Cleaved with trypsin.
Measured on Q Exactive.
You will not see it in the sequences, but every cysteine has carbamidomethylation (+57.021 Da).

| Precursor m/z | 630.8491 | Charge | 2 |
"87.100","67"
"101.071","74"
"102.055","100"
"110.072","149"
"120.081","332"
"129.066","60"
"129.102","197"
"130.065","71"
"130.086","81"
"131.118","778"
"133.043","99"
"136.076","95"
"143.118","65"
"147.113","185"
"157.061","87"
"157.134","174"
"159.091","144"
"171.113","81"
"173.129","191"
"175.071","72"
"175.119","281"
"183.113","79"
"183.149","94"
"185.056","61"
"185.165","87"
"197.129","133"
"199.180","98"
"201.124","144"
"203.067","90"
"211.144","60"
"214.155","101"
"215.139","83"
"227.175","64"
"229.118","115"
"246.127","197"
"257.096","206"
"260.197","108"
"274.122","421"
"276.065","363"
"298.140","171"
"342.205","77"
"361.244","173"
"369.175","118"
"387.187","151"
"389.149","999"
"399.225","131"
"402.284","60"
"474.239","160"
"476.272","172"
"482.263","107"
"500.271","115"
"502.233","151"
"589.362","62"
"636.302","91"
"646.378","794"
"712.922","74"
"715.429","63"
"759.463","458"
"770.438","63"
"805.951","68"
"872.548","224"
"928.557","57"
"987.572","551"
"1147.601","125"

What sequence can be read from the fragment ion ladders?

In neutral form, the 2+ precursor at m/z 630.8491 has a mass of 1259.684 Da.

y fragments, read from the C-terminus, starting with one water and one proton (19.018):
y1 147.113: +128.095 = K
y2 260.197: +113.084 = L/I
y3 361.244: +101.047 = T
y4 476.272: +115.028 = D
y5 589.362: +113.090 = L/I
y6 646.378: +57.016 = G
y7 759.463: +113.085 = L/I
y8 872.548: +113.085 = L/I
y9 987.572: +115.024 = D
y10 1147.601: +160.029 = C(+57.02)
From: last y ion; to: whole peptide (MH+); difference: 113.09 = L/I

With a proton (1.007) as the starting point, the b ladder from the N-terminus reads:
b2 274.122: +273.115 = a gap, perhaps C(+57.02) + L/I, or S + W
b3 389.149: +115.027 = D
b4 502.233: +113.084 = L/I

The peptide that matches is LCDLIGLDTIK, with a calculated mass of 1259.680 Da. Note that the steps do not separate L from I.

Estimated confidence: 0.99
Interpreted peaks: 129.102 [y(1)-H2O], 130.086 [y(1)-NH3], 133.043 [C(cam) immonium], 143.118 [IG-CO internal], 147.113 [y(1)], 171.113 [IG internal], 197.129 [TI-H2O internal], 199.180 [LI-CO internal], 201.124 [DL-CO internal], 215.139 [TI internal], 227.175 [LI internal], 229.118 [DL internal], 246.127 [a(2)], 260.197 [y(2)], 274.122 [b(2)], 276.065 [CD internal], 342.205 [DLI internal], 361.244 [y(3)], 387.187 [GLDT internal], 389.149 [b(3)], 399.225 [DLIG internal], 474.239 [a(4)], 476.272 [y(4)], 502.233 [b(4)], 589.362 [y(5)], 646.378 [y(6)], 759.463 [y(7)], 872.548 [y(8)], 987.572 [y(9)], 1147.601 [y(10)]